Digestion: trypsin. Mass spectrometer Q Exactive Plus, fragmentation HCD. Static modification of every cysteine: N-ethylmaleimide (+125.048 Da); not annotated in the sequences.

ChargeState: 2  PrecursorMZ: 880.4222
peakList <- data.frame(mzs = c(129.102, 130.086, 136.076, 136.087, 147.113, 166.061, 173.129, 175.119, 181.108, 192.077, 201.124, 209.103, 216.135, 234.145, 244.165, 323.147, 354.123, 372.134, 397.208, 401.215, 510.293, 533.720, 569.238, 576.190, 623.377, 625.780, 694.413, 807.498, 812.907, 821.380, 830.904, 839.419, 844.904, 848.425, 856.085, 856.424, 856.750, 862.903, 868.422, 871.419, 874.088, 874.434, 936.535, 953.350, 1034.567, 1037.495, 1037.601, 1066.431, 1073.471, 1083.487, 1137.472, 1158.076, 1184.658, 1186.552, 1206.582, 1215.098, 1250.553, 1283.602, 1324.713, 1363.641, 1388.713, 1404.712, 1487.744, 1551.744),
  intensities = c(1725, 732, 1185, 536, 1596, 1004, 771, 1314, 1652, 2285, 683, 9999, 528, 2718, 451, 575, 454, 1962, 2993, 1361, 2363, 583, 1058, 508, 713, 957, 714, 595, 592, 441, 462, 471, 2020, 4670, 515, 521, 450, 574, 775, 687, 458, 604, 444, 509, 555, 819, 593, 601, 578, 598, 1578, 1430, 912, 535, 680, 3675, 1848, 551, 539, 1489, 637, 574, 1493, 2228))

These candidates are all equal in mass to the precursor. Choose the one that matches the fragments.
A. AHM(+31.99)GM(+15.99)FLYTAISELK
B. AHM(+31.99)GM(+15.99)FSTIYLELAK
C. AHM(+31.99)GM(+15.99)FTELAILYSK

The peptide is AHM(+31.99)GM(+15.99)FTELAILYSK (C). Per candidate, the matched b and y ions number 9 for A, 9 for B and 23 for C.

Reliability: strong
Peaks accounted for: 147.113 is y1, 234.145 is y2, 397.208 is y3, 510.293 is y4, 623.377 is y5, 694.413 is y6, 807.498 is y7, 936.535 is y8, 1184.658 is y10, 1388.713 is y12, 1551.744 is y13, 844.904 is y14^2+, 209.103 is b2, 372.134 is b3, 576.190 is b5, 953.350 is b8, 1066.431 is b9, 533.720 is b9^2+, 1137.472 is b10, 569.238 is b10^2+, 1250.553 is b11, 625.780 is b11^2+, 1363.641 is b12, 129.102 is y1-H2O, 130.086 is y1-NH3, 216.135 is y2-H2O, 1324.713 is y12-CH4SO, 1487.744 is y13-CH4SO, 812.907 is y14-CH4SO^2+, 354.123 is b3-H2O, 1073.471 is b10-CH4SO, 1186.552 is b11-CH4SO, 181.108 is a2, 848.425 is prec-CH4SO^2+, 871.419 is prec-H2O^2+, 136.076 is imm. Y